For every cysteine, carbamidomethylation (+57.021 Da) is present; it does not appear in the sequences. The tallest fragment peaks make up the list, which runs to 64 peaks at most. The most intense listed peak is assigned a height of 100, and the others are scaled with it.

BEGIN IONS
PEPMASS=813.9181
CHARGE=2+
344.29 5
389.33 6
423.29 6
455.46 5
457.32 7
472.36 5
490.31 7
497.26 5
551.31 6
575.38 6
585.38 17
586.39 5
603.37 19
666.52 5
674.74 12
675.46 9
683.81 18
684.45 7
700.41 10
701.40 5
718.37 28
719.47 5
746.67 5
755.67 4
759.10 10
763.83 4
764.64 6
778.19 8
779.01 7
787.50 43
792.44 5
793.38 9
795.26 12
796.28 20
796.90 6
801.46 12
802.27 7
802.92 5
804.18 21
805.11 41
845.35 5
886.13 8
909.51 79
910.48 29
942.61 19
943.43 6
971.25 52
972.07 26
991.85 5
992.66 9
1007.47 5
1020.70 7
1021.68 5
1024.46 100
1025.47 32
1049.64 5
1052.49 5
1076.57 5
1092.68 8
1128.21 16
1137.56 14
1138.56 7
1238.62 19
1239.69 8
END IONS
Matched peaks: 423.29 y3, 551.31 y4, 909.51 y7, 1024.46 y8, 1137.56 y9, 1238.62 y10, 683.81 y11^2, 389.33 b3, 490.31 b4, 603.37 b5, 718.37 b6, 1076.57 b9, 1007.47 y8-NH3, 472.36 b4-H2O, 585.38 b5-H2O, 700.41 b6-H2O, 575.38 a5, 805.11 p-H2O^2, 719.47 b6 iso1, 910.48 y7 iso1, 1025.47 y8 iso1, 1138.56 y9 iso1, 1239.69 y10 iso1
Plausible peptides:
1) FLQTLDPNFQTFR [99%]
Calculated mass: 1625.8202 Da
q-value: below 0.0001

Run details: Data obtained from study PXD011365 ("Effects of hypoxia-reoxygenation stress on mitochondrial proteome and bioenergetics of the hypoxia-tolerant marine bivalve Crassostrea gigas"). Taxon: Magallana gigas. Sample conditions: material: gill mitochondria; extract: phosphoprotein-enriched mitochondrial proteins. Digestion was done with trypsin. MS2 resolution: low (0.5 m/z tolerance).